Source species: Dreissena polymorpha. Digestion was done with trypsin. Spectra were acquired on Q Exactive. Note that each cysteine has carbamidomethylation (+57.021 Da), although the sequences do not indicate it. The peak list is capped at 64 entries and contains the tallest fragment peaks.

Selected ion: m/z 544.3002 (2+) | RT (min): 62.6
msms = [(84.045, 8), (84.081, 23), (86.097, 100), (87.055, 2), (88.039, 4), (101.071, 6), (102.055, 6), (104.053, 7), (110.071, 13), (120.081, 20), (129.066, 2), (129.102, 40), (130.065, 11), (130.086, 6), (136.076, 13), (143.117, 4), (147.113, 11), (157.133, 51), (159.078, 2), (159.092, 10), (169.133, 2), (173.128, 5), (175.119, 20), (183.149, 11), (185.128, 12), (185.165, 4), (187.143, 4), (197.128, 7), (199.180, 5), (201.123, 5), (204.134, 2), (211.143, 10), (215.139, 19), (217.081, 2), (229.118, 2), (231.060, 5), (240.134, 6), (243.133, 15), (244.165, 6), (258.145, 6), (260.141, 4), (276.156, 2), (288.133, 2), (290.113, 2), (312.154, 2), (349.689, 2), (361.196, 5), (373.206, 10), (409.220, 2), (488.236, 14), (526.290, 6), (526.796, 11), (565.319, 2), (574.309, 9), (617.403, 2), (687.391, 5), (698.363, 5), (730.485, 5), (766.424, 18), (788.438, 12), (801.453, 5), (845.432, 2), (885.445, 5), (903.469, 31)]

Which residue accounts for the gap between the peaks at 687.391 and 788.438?
For a gap of 101.047, the match is threonine (T), with residue mass 101.048.

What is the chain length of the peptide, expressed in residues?
9 residues in total.

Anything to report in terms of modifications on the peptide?
None to report.

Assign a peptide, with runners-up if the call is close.
AIDTLNVWR (firm)

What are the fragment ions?
imm(L/I) 86.097, imm(N) 87.055, imm(D) 88.039, a2 157.133, imm(W) 159.092, y1 175.119, b2 185.128, y2 361.196, y4 574.309, y5 687.391, y6 788.438, y7 903.469